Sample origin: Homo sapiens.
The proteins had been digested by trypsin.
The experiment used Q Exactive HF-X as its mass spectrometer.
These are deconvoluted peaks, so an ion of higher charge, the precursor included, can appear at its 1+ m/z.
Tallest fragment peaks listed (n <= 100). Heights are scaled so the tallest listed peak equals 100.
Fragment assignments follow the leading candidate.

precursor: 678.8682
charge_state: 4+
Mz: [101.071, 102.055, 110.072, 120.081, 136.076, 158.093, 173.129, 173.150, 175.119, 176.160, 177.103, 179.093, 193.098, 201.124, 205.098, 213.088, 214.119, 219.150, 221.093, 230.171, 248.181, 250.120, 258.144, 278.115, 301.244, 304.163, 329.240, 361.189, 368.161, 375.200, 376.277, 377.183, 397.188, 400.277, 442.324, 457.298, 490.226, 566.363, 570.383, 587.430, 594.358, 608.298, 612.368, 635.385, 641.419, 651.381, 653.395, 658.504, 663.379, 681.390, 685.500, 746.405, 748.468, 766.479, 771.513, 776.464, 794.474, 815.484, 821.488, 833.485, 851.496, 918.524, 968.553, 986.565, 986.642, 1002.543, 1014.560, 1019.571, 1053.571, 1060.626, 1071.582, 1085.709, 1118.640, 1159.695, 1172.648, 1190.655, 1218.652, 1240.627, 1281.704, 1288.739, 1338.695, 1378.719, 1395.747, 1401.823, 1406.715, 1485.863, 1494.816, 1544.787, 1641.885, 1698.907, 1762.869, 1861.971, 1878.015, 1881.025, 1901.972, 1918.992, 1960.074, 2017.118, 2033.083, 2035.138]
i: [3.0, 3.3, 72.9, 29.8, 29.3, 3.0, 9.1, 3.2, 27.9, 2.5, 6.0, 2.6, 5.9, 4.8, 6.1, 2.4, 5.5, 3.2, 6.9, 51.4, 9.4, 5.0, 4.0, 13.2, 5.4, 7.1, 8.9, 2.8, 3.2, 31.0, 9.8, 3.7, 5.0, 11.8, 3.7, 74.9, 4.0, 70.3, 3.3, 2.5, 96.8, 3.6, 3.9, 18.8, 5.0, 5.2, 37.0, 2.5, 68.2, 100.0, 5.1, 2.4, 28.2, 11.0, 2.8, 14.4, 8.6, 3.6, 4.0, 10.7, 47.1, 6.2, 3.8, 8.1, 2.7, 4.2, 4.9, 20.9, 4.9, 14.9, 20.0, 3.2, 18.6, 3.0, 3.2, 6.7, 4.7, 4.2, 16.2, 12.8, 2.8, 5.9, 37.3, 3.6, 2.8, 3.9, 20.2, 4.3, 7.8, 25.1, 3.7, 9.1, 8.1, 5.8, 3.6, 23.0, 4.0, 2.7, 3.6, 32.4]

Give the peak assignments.
175.119 = y1+ +R | 304.163 = y2+ +E | 375.200 = y3+ +A | 490.226 = y4+ +D | 918.524 = y6+ +AK(tmt) | 1019.571 = y7+ +T | 1118.640 = y8+ +V | 1281.704 = y9+ +Y | 1395.747 = y10+ +N | 1494.816 = y11+ +V | 1641.885 = y12+ +F | 1698.907 = y13+ +G | 1861.971 = y14+ +Y | 1918.992 = y15+ +G | 329.240 = b1+ +(tmt)-V | 400.277 = b2+ +A | 457.298 = b3+ +G | 594.358 = b4+ +H | 681.390 = b5+ +S | 794.474 = b6+ +L | 851.496 = b7+ +G | 1014.560 = b8+ +Y | 1071.582 = b9+ +G | 1218.652 = b10+ +F | 158.093 = y1-NH3+ | 1002.543 = y7-NH3+ | 1378.719 = y10-NH3+ | 1901.972 = y15-NH3+ | 663.379 = b5-H2O+ | 776.464 = b6-H2O+ | 833.485 = b7-H2O+ | 1053.571 = b9-H2O+ | 301.244 = a1+ | 566.363 = a4+ | 653.395 = a5+ | 766.479 = a6+ | 986.565 = a8+ | 1190.655 = a10+ | 173.129 = int SL-CO | 177.103 = int GF-CO | 193.098 = int GY-CO | 201.124 = int SL | 205.098 = int GF | 214.119 = int VN | 221.093 = int GY | 250.120 = int NY-CO | 258.144 = int SLG | 278.115 = int NY | 361.189 = int FVN | 368.161 = int YGF | 377.183 = int VNY | 102.055 = immonium E | 110.072 = immonium H | 120.081 = immonium F | 136.076 = immonium Y | 230.171 = intact tag

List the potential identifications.
1. (tmt)-VAGHSLGYGFVNYVTAK(tmt)DAER, probability 99%

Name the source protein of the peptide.
ELAV-like protein 1 (ELAVL1, Q15717), residues 56 to 76.

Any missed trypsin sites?
After K17; 1 in total.

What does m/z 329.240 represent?
What appears at m/z 329.240 is b1+, namely the first residue (V), charge 1+.